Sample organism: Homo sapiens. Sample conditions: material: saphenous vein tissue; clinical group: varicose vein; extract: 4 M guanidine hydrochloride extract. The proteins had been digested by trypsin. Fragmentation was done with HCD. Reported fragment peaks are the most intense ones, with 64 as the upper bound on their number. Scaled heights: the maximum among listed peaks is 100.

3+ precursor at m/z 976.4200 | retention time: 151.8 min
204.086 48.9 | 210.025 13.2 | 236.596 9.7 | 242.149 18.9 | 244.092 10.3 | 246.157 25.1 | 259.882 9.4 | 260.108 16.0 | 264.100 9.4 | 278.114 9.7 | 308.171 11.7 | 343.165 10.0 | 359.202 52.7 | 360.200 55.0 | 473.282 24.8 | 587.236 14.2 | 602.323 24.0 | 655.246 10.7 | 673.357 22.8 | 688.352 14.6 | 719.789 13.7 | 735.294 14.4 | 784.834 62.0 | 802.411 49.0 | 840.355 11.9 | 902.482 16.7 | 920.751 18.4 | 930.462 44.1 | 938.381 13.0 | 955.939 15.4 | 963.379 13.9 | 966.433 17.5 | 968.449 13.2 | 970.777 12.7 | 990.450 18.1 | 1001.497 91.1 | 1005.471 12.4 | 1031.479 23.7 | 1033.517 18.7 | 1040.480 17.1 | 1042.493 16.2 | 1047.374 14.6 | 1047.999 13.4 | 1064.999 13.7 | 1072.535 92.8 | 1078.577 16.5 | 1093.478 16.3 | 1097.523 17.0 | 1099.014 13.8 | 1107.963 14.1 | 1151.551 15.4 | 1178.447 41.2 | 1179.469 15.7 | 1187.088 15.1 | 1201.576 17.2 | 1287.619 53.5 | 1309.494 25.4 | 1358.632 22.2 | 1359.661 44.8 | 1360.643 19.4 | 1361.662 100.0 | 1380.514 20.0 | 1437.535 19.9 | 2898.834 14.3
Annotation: 246.157 -> y2 +AR | 360.200 -> y3 +N | 473.282 -> y4 +I | 602.323 -> y5 +E | 673.357 -> y6 +A | 802.411 -> y7 +E | 930.462 -> y8 +Q | 1001.497 -> y9 +A | 1072.535 -> y10 +A | 1287.619 -> y12 +SQ | 1178.447 -> b10 | 1309.494 -> b11 +M | 655.246 -> b11^2+ | 1380.514 -> b12 +A | 1437.535 -> b13 +G | 963.379 -> b18^2+ | 260.108 -> int(MAG)
ID: KQDDADQDMMMAGMASQAAQEAEINAR selected as M+1
Confidence: strong
Other contenders: n/a
Monoisotopic mass: 2925.2361 Da
Bond coverage: 14 of 26